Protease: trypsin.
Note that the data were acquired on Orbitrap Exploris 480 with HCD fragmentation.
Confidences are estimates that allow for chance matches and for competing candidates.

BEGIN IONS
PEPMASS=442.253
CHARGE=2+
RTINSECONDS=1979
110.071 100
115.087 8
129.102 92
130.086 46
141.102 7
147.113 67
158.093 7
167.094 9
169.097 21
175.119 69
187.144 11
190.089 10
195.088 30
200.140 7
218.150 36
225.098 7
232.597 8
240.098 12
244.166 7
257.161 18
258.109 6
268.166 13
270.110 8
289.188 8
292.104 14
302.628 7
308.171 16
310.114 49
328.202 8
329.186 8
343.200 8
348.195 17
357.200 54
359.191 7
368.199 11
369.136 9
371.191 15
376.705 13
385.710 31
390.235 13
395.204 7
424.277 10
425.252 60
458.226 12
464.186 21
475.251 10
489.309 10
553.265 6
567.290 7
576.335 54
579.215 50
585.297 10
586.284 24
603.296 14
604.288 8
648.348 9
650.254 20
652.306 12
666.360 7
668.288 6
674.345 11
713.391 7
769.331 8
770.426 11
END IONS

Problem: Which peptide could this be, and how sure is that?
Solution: {"LGHSVTAAK": 0.99}

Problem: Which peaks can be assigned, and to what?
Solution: {"147.113": "y1", "218.150": "y2", "289.188": "y3", "390.235": "y4", "576.335": "y6", "713.391": "y7", "357.200": "y7++", "385.710": "y8++", "308.171": "b3", "395.204": "b4", "666.360": "b7", "129.102": "y1-H2O", "130.086": "y1-NH3", "200.140": "y2-H2O", "348.195": "y7-H2O++", "376.705": "y8-H2O++", "648.348": "b7-H2O", "343.200": "internal-VTAA", "359.191": "internal-SVTA", "110.071": "immonium H"}
Likely also present: HGDPGDAAQQEAK [z=3] - b2 195.088, b3 310.114, b5 464.186, y4 475.251, b6 579.215, b7 650.254, y6 674.345